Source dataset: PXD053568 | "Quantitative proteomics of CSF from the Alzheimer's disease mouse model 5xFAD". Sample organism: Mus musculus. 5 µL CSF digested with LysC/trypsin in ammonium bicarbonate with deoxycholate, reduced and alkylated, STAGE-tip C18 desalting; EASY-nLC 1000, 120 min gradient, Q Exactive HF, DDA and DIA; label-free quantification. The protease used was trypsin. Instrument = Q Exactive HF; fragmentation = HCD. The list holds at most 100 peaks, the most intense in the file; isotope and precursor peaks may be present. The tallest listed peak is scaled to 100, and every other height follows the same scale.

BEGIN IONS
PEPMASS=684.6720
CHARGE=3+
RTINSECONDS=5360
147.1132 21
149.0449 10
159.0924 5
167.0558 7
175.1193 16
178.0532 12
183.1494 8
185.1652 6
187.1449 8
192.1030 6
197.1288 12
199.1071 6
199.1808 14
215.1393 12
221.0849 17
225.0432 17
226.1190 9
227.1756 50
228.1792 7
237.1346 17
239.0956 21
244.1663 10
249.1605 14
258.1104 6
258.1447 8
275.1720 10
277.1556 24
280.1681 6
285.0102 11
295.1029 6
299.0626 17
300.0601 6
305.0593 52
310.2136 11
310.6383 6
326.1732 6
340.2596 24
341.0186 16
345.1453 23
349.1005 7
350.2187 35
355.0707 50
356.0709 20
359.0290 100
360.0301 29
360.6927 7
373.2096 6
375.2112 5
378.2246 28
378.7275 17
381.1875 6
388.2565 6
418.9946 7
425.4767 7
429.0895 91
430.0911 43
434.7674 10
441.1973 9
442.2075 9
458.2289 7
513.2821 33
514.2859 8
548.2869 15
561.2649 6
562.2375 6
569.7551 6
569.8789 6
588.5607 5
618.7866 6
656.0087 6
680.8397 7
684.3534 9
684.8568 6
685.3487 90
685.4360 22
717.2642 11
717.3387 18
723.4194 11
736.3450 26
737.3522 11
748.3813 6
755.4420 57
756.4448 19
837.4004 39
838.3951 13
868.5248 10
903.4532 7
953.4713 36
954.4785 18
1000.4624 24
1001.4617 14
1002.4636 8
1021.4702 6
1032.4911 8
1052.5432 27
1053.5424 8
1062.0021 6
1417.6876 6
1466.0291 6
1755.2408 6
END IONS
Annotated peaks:
y(1) +K 147.11
y(2) +Q 275.17
y(3) +L 388.26
y(4) +C(+57.02) 548.29
y(6) +GM 736.35
y(7) +T 837.40
y(8) +Y 1000.46
b(2) +VH 237.13
b(3) +L 350.22
b(4) +Y 513.28
b(6) +PI 723.42
b(8) +DD 953.47
b(9) +V 1052.54
y(2)-17 258.14
internal PID 326.17
internal GMC(+57.02) 349.10
internal PIDD 441.20
b(4) 13C 514.29
y(6) 13C 737.35
b(8) 13C 954.48
y(8) 13C 1001.46
y(8) 13C2 1002.46
b(9) 13C 1053.54
Match: VHLYPIDDVYTGMC(+57.02)LQK, 0.99
PTMs: carbamidomethylation on C14
Chemical formula: C92H142N22O27S2
Monoisotopic mass: 2050.9856 Da
Bond coverage: 12 of 16
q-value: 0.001
Protein's organism: Mus musculus
Stretches of unproven order: V1-H2, P5-I6, G12-M13